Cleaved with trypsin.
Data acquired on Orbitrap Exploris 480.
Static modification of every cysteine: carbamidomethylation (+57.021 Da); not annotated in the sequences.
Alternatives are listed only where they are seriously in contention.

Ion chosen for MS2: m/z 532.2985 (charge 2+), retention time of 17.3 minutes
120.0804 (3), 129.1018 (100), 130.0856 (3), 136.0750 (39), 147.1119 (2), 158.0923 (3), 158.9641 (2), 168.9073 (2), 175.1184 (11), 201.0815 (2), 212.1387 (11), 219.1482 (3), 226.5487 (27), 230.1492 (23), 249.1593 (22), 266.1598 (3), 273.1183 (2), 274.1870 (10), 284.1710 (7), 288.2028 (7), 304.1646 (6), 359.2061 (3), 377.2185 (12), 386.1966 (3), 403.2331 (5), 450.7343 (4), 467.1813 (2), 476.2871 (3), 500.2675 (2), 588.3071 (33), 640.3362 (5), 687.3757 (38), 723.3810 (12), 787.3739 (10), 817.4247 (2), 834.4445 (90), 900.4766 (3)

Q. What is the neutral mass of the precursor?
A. 1062.582 Da, i.e. (m/z − 1.00728) × 2.

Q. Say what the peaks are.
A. 175.1184 = y1 +R | 274.1870 = y2 +V | 403.2331 = y3 +E | 588.3071 = y5 +GQ | 687.3757 = y6 +V | 834.4445 = y7 +F | 230.1492 = b2 +TK | 377.2185 = b3 +F | 476.2871 = b4 +V | 158.0923 = y1-NH3 | 817.4247 = y7-NH3 | 212.1387 = b2-H2O | 359.2061 = b3-H2O | 304.1646 = int. FVG | 120.0804 = imm F

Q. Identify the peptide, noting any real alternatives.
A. TKFVGQEVR [99%]